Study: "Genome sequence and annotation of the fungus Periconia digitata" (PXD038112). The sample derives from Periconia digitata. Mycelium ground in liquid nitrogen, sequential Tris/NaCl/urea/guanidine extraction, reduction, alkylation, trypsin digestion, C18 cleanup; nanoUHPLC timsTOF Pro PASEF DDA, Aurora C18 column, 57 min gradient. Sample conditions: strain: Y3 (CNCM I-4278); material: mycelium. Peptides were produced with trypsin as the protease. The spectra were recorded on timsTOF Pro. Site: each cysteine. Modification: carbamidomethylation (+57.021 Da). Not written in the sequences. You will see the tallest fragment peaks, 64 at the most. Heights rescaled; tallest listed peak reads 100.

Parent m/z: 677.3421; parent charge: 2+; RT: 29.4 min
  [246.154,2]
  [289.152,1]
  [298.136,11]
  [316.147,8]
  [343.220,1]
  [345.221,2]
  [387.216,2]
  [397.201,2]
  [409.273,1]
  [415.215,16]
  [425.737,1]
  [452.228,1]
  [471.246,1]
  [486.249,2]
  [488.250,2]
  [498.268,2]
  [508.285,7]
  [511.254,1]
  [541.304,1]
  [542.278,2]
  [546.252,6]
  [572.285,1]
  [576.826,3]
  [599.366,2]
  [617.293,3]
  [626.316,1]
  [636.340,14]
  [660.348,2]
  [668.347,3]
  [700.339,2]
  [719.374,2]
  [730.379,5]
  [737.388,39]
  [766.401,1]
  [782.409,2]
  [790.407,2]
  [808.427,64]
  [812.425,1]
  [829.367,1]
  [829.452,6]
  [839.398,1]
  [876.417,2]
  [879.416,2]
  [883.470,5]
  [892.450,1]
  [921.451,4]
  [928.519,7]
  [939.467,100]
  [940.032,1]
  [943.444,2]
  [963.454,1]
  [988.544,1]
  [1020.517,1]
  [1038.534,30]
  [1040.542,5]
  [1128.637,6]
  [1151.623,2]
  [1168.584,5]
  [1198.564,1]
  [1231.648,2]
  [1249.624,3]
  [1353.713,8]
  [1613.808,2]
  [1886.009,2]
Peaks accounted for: y8 = 939.467 | y7 = 808.427 | y6 = 737.388 | y9 = 1038.534 | b4 = 415.215 | y5 = 636.340 | b3-H2O = 298.136 | b3 = 316.147 | y4 = 508.285 | b5 = 546.252 | y8-H2O = 921.451 | b6 = 617.293 | y7-H2O = 790.407 | y6-H2O = 719.374 | y10 = 1151.623 | y3 = 345.221 | b7-H2O = 700.339 | b4-H2O = 397.201 | y2 = 246.154 | y9-H2O = 1020.517 | y9-NH3^2 = 511.254 | b8-NH3 = 829.367
Match: DSLVMATQYVAR 0.99
Mass error: -4.6 ppm
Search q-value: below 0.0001
Source protein: Peptidase A1 domain-containing protein (PDIGIT_LOCUS2820, A0A9W4U7X2)
Residues: 133-144
Residues whose order the peaks leave open: D1-S2, A11-R12